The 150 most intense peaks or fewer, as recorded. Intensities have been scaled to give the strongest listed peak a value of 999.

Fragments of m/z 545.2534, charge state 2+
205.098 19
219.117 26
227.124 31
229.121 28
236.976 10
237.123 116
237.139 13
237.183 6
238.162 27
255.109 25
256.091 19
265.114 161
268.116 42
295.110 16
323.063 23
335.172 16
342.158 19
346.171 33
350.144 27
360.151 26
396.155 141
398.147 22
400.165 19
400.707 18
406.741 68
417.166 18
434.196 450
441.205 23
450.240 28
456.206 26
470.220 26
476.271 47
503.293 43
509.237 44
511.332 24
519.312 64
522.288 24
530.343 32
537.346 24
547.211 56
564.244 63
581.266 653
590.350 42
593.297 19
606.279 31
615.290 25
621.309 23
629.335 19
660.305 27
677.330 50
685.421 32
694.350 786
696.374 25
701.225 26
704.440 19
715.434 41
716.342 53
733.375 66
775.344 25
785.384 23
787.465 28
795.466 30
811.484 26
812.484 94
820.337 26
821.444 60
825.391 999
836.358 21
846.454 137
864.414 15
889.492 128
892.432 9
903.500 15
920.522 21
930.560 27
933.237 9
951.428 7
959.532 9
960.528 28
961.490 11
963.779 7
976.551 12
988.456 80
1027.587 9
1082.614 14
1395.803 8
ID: TYMLFGSDR - 99%
Mods: none; Intensity explained: 63%; Protein: Glutathione S-transferase kappa 1 (Gstk1, Q9DCM2); Residues: 194-202; Species: Mus musculus; Precursor neutral mass: 1088.492 Da; Residues the ladder does not order: G6-R9
Ion assignments:
internal-FG: 205.098
a2: 237.123
b2: 265.114
internal-YM: 295.110
y3-NH3: 360.151
b3: 396.155
y4-NH3: 417.166
y4: 434.196
b4: 509.237
y5-NH3: 564.244
y5: 581.266
y6-NH3: 677.330
y6: 694.350
y7: 825.391
y8: 988.456

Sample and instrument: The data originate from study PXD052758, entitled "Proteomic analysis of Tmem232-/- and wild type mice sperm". Organism(s): Mus musculus. Recorded for this sample: material: sperm from caudal epididymis; time: 8 weeks old; multiplexed genotypes: Tmem232 knockout and wild type. The protease used was trypsin. Instrument: timsTOF Pro. Fragment peaks have been charge-reduced to 1+ wherever their charge could be determined.